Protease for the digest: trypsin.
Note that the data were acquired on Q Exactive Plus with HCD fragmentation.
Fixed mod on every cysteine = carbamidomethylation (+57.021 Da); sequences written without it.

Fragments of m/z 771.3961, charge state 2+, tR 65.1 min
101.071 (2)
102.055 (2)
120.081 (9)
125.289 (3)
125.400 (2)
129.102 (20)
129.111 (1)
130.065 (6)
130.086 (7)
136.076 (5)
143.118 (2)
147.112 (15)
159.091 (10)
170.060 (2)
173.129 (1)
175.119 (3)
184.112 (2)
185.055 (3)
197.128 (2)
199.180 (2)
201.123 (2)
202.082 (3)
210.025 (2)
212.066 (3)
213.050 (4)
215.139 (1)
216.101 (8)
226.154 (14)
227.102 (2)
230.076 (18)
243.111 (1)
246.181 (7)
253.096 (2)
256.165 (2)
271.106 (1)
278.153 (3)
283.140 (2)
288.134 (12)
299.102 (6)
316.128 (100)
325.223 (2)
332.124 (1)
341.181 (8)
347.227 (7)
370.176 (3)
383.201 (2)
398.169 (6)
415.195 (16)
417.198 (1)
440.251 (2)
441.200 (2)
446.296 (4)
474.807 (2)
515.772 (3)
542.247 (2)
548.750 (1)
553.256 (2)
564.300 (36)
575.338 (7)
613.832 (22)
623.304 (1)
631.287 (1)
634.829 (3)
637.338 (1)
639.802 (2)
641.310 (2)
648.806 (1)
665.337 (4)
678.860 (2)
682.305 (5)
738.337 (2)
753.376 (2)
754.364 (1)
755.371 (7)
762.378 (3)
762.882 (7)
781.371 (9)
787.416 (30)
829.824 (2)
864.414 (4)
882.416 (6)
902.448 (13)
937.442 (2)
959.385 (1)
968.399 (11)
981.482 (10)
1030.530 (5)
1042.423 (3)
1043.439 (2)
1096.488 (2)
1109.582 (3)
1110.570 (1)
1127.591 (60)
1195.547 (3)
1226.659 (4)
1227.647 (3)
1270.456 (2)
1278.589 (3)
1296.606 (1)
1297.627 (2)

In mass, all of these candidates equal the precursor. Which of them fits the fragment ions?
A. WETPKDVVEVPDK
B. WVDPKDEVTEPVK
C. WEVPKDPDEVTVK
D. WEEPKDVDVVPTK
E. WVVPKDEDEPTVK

C, peptide WEVPKDPDEVTVK.

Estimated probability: 0.99
Identified fragments: immonium E = 102.055; y1-H2O = 129.102; y1-NH3 = 130.086; y1 = 147.112; immonium W = 159.091; VT-CO internal = 173.129; VP internal = 197.128; VT internal = 201.123; PK internal = 226.154; y2 = 246.181; a2 = 288.134; b2 = 316.128; VPK internal = 325.223; PKD internal = 341.181; y3 = 347.227; b3 = 415.195; VPKD internal = 440.251; y4 = 446.296; y9++ = 515.772; PDEVT internal = 542.247; b9++ = 548.750; PKDPD internal = 553.256; y10++ = 564.300; y5 = 575.338; y11++ = 613.832; b11-H2O++ = 639.802; PDEVTV internal = 641.310; b11++ = 648.806; PKDPDE internal = 682.305; b6-NH3 = 738.337; b6 = 755.371; prec-NH3++ = 762.882; y7 = 787.416; y8 = 902.448; y9 = 1030.530; b9 = 1096.488; y10-H2O = 1109.582; y10-NH3 = 1110.570; y10 = 1127.591; y11 = 1226.659; b11-H2O = 1278.589; b11 = 1296.606